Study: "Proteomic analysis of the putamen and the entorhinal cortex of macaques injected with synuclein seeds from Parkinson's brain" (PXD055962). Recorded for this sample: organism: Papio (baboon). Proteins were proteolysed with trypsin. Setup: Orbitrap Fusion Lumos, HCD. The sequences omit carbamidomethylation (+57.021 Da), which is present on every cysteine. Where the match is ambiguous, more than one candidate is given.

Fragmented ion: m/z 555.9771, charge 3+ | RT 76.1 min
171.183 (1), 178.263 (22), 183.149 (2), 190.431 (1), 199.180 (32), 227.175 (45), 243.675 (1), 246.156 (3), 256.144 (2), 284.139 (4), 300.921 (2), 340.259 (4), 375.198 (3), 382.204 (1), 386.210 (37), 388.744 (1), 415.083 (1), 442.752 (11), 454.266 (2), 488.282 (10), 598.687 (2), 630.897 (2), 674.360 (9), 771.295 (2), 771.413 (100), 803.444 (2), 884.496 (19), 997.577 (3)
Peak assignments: none
Candidate: unidentified